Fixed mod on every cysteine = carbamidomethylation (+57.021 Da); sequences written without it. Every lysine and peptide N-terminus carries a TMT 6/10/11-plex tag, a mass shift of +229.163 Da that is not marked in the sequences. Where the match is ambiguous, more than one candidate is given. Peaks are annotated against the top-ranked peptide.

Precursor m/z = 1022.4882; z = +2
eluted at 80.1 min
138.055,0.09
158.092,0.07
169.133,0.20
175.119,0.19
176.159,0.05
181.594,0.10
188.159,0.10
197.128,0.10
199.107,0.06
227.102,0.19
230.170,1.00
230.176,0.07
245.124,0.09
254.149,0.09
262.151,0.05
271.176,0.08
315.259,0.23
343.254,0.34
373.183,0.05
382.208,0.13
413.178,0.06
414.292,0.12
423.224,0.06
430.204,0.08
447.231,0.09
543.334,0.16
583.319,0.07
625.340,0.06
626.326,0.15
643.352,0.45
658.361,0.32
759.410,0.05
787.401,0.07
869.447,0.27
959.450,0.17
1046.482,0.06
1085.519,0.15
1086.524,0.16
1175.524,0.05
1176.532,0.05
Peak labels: tag ion at 230.17, y_6 at 643.35, b_1 at 343.25, b_4 at 658.36, y_8 at 869.45, a_1 at 315.26, internal PV-CO at 169.13, y_1 at 175.12, internal EP at 227.10, b_7 at 959.45, y_10 isotope at 1086.52, b_3 at 543.33, y_6-NH3 at 626.33, y_10 at 1085.52, internal PVGQ at 382.21, b_2 at 414.29, internal PV at 197.13, internal PVG at 254.15, y_2-NH3 at 245.12, y_4 at 447.23, y_4-NH3 at 430.20, y_1-NH3 at 158.09, b_5 at 787.40, internal PEPV at 423.22, b_8 at 1046.48, internal EP-CO at 199.11, y_6-H2O at 625.34, y_3-NH3 at 373.18, a_5 at 759.41, b_9 isotope at 1176.53, b_9 at 1175.52, y_2 at 262.15
Possible sequences:
  LAEDEGDSEPEPVGQSR	very strong
Modifications: only the fixed ones
Calculated mass: 2042.9595 Da
Mass error: +1.1 ppm
Explained intensity: 90%
Bond coverage: 12 of 16
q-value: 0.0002

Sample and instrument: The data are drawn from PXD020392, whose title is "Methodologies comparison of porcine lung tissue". The sample originates from Sus scrofa domesticus. Sample details: material: lung tissue; tmt mix: control and hydrogen sulfide inhalation lung samples; fraction: fraction 4. Digest: trypsin. Instrument and fragmentation method: Orbitrap Fusion Lumos, HCD.